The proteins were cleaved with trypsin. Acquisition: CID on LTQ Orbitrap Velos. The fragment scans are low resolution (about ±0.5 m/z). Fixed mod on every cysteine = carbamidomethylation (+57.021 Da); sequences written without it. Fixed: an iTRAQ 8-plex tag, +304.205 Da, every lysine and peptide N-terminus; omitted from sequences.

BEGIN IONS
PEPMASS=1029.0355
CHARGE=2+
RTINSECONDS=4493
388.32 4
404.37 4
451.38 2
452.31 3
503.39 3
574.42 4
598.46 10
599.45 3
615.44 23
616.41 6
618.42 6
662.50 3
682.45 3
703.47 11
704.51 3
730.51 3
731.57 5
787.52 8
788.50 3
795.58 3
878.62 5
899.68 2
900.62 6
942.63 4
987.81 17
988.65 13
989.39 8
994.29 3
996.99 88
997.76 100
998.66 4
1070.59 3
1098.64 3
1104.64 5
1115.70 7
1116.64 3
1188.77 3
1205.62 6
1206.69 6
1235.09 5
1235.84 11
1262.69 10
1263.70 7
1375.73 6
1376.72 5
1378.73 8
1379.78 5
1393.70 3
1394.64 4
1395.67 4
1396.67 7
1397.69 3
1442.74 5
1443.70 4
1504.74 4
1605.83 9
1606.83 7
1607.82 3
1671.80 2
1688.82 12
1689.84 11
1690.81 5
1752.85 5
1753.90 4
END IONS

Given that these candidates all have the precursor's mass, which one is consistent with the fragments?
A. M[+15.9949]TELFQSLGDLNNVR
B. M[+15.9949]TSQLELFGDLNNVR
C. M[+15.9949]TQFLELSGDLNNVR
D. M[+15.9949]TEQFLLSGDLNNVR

A; M[+15.9949]TELFQSLGDLNNVR.

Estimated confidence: 0.99
Ion assignments:
  615.44 y5
  1262.69 y11
  598.46 y5-NH3
  1605.83 y14
  787.52 y7
  1115.70 y10
  1263.70 y11+i
  1606.83 y14+i
  1375.73 y12
  616.41 y5+i
  900.62 y8
  1442.74 b10
  1376.72 y12+i
  388.32 y3
  942.63 b5
  1443.70 b10+i
  682.45 b3
  788.50 y7+i
  795.58 b4
  730.51 y6
  1098.64 y10-NH3
  1070.59 b6
  599.45 y5-NH3+i
  1116.64 y10+i
  452.31 b1